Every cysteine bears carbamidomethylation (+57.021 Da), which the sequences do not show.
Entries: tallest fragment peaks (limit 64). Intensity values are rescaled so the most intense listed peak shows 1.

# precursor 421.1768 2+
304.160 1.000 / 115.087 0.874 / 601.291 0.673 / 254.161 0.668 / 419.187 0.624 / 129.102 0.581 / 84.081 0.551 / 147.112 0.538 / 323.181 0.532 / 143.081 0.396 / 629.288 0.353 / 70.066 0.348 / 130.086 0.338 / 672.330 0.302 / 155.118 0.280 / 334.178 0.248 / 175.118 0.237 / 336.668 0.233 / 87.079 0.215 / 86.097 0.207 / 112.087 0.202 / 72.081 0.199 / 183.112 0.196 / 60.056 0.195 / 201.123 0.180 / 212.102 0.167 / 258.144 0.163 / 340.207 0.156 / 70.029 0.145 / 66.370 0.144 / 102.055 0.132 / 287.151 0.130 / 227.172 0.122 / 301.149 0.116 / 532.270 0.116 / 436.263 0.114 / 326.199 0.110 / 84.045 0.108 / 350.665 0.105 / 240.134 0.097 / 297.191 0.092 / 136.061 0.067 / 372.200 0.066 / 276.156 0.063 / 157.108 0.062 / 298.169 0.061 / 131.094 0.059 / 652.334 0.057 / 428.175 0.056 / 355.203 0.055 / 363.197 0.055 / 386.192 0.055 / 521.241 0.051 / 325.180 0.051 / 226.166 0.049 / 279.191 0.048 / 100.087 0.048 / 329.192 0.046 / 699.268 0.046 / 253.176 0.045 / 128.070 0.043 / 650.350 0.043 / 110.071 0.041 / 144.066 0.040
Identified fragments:
- 304.160: y2
- 115.087: a2
- 601.291: y5-98
- 419.187: y3
- 143.081: b2
- 672.330: y6-98
- 175.118: y1
- 336.668: y6-98(2+)
- 86.097: L/I immonium
- 112.087: R-17 immonium
- 212.102: b3-98
- 102.055: E immonium
- 301.149: y5-98(2+)
- 532.270: y4
- 84.045: E-18 immonium
- 157.108: y1-18
- 699.268: y5
Assignment: AAS[+79.9663]LDER, probability 0.85; alternatively AAS[+79.9663]QQEK, probability 0.10
More than one peptide fits the precursor and some of the fragments.
Modifications: phosphorylation on S3 | Elemental formula: C30H53N10O16P | Bonds covered: 5 of 6 | Observed mass: 840.339 Da | Stretches of unproven order: none

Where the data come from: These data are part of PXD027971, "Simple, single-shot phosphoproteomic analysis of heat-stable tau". Species listed for the study: Macaca mulatta and Rattus norvegicus. Digested with trypsin. Data were collected on Q Exactive.